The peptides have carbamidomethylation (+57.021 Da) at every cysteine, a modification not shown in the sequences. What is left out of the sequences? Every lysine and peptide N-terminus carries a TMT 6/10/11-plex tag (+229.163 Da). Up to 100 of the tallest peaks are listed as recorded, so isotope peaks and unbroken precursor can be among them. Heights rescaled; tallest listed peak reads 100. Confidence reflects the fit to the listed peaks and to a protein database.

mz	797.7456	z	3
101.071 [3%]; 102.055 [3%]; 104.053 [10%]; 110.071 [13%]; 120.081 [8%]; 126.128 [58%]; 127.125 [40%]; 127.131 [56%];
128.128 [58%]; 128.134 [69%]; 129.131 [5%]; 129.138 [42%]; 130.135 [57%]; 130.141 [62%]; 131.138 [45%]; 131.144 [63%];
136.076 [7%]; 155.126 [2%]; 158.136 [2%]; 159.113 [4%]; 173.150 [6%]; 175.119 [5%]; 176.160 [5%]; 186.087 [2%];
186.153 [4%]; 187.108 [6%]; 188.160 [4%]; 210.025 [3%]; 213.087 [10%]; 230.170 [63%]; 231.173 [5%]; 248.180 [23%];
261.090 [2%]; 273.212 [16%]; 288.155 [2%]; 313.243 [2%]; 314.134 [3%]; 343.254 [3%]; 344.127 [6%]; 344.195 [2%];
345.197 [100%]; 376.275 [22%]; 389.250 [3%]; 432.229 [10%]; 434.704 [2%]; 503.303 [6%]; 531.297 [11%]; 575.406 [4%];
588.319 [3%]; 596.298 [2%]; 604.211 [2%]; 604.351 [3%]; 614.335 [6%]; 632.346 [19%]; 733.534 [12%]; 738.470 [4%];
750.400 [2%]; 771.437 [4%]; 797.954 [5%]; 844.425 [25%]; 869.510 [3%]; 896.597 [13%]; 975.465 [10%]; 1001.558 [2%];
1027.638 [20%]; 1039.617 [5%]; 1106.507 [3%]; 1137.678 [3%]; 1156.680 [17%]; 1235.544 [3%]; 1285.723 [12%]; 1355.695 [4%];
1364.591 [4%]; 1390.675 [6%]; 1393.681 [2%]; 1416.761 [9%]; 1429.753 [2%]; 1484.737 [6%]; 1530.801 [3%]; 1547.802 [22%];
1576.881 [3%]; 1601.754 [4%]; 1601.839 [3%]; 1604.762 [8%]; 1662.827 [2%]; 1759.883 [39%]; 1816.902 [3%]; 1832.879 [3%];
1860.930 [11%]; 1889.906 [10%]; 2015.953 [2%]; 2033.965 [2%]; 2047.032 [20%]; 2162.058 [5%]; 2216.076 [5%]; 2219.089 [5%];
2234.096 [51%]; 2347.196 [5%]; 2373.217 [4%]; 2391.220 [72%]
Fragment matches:
ion	m/z
y1 +K	376.275
y2 +K	733.534
y3 +Y	896.597
y4 +M	1027.638
y5 +E	1156.680
y6 +E	1285.723
y7 +M	1416.761
y8 +M	1547.802
y9 +D	1662.827
y10 +P	1759.883
y11 +T	1860.930
y13 +SV	2047.032
b1 +N(deam)	345.197
b2 +S	432.229
b3 +V	531.297
b4 +T	632.346
b6 +PD	844.425
b7 +M	975.465
b8 +M	1106.507
b9 +E	1235.544
b10 +E	1364.591
b13 +MYK	2015.953
b4-H2O	614.335
a3	503.303
a4	604.351
precursor	2391.220
SV-CO internal	159.113
SV internal	187.108
PD internal	213.087
ME internal	261.090
SVT internal	288.155
TPD internal	314.134
PDM internal	344.127
PDMME internal	604.211
E immonium	102.055
M immonium	104.053
Y immonium	136.076
cleaved tag	230.170
reporter ion	126.128
reporter ion	127.125
reporter ion	127.131
reporter ion	128.128
reporter ion	128.134
reporter ion	129.131
reporter ion	129.138
reporter ion	130.135
reporter ion	130.141
reporter ion	131.138
reporter ion	131.144
cleaved tag 13C	231.173
Interpretation: N(deam)SVTPDMMEEMYKK (very strong, 99%)
Mods: deamidation on N1; Chemical formula: C95[13C]12H174N19[15N]3O32S3; Precursor mass error: +0.4 ppm; From protein: Large ribosomal subunit protein uL18 (RPL5, P46777); Residues: 229-242; Neutral mass: 2390.215 Da; Residues whose order the peaks leave open: none

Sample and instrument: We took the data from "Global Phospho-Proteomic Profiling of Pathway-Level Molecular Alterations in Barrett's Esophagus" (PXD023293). Sample: Homo sapiens. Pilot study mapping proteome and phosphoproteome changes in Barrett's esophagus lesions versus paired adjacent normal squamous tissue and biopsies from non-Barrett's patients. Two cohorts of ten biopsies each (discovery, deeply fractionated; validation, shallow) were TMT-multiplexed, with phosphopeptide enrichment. Conditions of this sample: material: esophageal biopsy; multiplexed: Barrett's esophagus, paired adjacent normal and non-Barrett's control biopsies. The enzyme used for digestion was trypsin. The instrument used was Q Exactive HF-X. Charge deconvolution was applied to those fragments whose charge was readable.